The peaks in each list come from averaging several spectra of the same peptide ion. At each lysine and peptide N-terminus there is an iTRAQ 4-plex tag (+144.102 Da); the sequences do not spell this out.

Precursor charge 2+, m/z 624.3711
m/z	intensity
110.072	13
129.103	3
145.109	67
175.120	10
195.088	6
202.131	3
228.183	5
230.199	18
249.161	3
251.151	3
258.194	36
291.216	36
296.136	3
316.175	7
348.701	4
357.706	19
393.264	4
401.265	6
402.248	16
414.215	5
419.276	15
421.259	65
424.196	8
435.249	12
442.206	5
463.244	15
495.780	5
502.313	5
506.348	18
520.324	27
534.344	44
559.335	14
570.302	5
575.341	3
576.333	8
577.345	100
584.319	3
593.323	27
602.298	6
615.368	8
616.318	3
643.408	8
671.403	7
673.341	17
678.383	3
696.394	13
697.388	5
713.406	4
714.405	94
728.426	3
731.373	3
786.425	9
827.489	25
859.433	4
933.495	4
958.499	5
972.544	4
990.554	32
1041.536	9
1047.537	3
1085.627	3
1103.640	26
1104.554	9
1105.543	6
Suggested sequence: IYIHGTQK [99%]
Modified residues: only the fixed ones; Chemical formula: C52[13C]6H94N14[15N]2O14; Monoisotopic mass: 1246.7277 Da; Bonds covered: 7 of 7
What each peak is:
110.072	13	H immonium
129.103	3	?
145.109	67	intact tag
175.120	10	?
195.088	6	int HG
202.131	3	?
228.183	5	?
230.199	18	a1
249.161	3	?
251.151	3	int IH
258.194	36	b1
291.216	36	y1
296.136	3	int HGT
316.175	7	?
348.701	4	y5-18^2
357.706	19	y5^2
393.264	4	a2
401.265	6	y2-18
402.248	16	y2-17
414.215	5	int YIH
419.276	15	y2
421.259	65	b2
424.196	8	int HGTQ
435.249	12	?
442.206	5	?
463.244	15	?
495.780	5	y7^2
502.313	5	y3-18
506.348	18	a3
520.324	27	y3
534.344	44	b3
559.335	14	y4-18
570.302	5	?
575.341	3	?
576.333	8	?
577.345	100	y4
584.319	3	?
593.323	27	?
602.298	6	?
615.368	8	precursor-18^2
616.318	3	?
643.408	8	a4
671.403	7	b4
673.341	17	?
678.383	3	?
696.394	13	y5-18
697.388	5	y5-18 isotope
713.406	4	?
714.405	94	y5
728.426	3	b5
731.373	3	?
786.425	9	?
827.489	25	y6
859.433	4	?
933.495	4	?
958.499	5	?
972.544	4	y7-18
990.554	32	y7
1041.536	9	?
1047.537	3	?
1085.627	3	?
1103.640	26	?
1104.554	9	?
1105.543	6	?

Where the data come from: The sample was obtained from Plasmodium falciparum. The technique used to fragment the peptides was HCD.